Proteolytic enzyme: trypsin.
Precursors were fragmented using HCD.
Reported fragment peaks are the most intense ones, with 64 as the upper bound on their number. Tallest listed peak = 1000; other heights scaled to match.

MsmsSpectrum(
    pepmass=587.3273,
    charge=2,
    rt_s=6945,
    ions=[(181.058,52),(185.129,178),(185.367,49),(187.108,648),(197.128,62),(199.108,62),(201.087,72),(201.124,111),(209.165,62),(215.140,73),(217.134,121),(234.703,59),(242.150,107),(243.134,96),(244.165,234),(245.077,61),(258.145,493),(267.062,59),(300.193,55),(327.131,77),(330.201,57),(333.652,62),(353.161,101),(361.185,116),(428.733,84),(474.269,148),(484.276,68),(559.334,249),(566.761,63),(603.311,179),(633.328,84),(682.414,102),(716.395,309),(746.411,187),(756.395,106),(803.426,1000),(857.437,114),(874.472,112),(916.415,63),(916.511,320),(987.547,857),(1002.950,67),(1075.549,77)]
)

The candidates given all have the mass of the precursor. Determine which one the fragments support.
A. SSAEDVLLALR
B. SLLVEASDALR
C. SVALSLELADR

Choice C (SVALSLELADR).

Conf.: firm
Peaks accounted for: 185.129 int AL, 187.108 b2, 201.124 int LS, 215.140 int LE-28, 243.134 int LE, 258.145 b3, 361.185 y3, 474.269 y4, 603.311 y5, 716.395 y6, 803.426 y7, 916.511 y8, 987.547 y9